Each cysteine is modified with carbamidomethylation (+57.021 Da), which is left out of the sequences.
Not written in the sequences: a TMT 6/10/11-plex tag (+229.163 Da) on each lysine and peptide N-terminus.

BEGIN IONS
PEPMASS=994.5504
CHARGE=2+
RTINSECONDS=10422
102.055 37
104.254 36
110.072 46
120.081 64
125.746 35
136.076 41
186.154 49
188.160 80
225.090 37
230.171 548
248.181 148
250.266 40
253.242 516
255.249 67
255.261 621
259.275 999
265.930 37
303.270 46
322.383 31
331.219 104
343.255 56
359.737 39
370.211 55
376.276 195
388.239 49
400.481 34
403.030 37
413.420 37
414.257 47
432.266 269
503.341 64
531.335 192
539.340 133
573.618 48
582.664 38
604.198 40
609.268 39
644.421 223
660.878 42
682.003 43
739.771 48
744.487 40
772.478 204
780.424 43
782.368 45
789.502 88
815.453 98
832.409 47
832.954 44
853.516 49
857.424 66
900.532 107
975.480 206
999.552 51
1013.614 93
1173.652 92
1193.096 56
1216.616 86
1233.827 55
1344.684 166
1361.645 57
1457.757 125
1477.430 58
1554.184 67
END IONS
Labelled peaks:
mz,ion
230.17,cleaved tag
432.27,b2
644.42,b4
975.48,y5
772.48,b5
376.28,y1
531.34,b3
1344.68,y8
539.34,y2
1457.76,y9
900.53,b6
331.22,b1
815.45,y4
1013.61,b7
1173.65,b8
1216.62,y7
503.34,a3
120.08,immonium F
370.21,internal IQQ
414.26,b2-H2O
136.08,immonium Y
744.49,a5
102.06,immonium E
Peptide candidates:
  TTVIQQLCEFYK: very high, 99%
Elemental formula: C85[13C]8H148N18[15N]2O25S | Calculated mass: 1987.0854 Da | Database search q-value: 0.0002 | Taxon: Mytilus galloprovincialis | Observed mass: 1987.086 Da | Residues whose order the peaks leave open: E9-F10

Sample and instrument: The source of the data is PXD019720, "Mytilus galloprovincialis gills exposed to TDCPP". Sample source (organism): Mytilus galloprovincialis. Recorded for this sample: run type: fraction series; material: gills; mixed conditions: control, solvent control (acetone) and TDCPP 10 µg/L at 7 and 28 days; extract: high pH reversed-phase peptide fraction; fraction: fraction 7. Peptides were produced with trypsin as the protease. The instrument was LTQ Orbitrap Elite.